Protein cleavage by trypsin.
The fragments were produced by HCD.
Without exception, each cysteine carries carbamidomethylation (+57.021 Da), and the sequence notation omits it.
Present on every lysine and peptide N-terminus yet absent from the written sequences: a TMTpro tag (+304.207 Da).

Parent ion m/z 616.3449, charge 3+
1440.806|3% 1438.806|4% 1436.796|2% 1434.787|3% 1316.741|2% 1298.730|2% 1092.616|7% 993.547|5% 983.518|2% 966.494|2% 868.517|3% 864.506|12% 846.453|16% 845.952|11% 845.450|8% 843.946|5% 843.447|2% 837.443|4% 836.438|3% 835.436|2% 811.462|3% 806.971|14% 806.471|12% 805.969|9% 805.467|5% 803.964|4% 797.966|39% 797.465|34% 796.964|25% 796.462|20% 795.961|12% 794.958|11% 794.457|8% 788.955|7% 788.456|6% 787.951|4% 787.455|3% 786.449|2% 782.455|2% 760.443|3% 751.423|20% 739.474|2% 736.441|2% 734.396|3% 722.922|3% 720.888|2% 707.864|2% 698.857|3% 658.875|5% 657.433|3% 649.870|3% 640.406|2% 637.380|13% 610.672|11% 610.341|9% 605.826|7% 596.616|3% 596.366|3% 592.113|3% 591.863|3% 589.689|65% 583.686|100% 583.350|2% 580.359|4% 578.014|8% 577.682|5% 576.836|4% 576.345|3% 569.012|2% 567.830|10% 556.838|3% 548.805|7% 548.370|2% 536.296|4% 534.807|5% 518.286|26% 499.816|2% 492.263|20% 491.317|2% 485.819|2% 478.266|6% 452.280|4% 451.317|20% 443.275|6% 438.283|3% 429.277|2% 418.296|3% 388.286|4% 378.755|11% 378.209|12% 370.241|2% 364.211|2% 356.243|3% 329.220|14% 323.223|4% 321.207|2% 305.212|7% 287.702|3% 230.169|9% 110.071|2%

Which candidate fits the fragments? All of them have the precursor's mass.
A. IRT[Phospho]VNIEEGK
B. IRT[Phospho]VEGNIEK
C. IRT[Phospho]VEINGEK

IRT[Phospho]VEINGEK (C). Matched fragment ions of the b and y series: 9 for A, 11 for B and 15 for C.

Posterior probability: 99%
Assignments: b2++ 287.70, whole tag 305.21, b3-H3PO4++ 329.22, b3++ 378.21, b4-H3PO4++ 378.76, b1 418.30, b5-H3PO4++ 443.28, y1 451.32, b5++ 492.26, b6-H3PO4++ 499.82, b6++ 548.81, b7-H3PO4++ 556.84, y2 580.36, parent-H3PO4+++ 583.69, b7++ 605.83, parent-H2O+++ 610.34, parent-NH3+++ 610.67, y3 637.38, b9-H3PO4++ 649.87, b3-H3PO4 657.43, b9++ 698.86, y4-NH3 734.40, y4 751.42, b4-NH3 837.44, y5 864.51, b5-NH3 966.49, b5 983.52, y6 993.55, y7 1092.62, b9-H3PO4 1298.73